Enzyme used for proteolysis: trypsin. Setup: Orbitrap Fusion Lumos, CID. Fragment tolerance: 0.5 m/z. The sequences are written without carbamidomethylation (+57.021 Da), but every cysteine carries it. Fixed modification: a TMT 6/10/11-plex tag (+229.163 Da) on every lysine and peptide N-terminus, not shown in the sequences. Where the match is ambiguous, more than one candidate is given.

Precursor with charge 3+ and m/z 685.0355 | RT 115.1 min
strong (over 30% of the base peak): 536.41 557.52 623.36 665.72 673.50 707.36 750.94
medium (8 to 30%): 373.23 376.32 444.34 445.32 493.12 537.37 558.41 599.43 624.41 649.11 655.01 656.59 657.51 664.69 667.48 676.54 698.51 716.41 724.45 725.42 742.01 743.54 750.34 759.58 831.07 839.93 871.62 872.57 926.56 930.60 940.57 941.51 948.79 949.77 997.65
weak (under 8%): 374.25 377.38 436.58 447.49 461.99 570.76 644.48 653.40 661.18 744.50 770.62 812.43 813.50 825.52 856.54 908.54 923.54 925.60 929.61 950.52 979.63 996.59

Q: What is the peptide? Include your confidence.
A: DVISVQLEDTTSCK
Conf.: confident

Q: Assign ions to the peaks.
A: 376.32 [y(1) +K], 536.41 [y(2) +C], 623.36 [y(3) +S], 724.45 [y(4) +T], 825.52 [y(5) +T], 940.57 [y(6) +D], 444.34 [b(2) +DV], 644.48 [b(4) +IS], 743.54 [b(5) +V], 871.62 [b(6) +Q], 493.12 [b(7)++ +L], 557.52 [b(8)++ +E], 665.72 [b(10)++ +DT], 759.58 [b(12)++ +TS], 923.54 [y(6)-NH3], 377.38 [y(1) iso1], 537.37 [y(2) iso1], 624.41 [y(3) iso1]

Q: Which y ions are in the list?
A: y1, y2, y3, y4, y5 and y6.

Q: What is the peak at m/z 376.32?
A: What appears at m/z 376.32 is y(1), namely the last residue (K), charge 1+.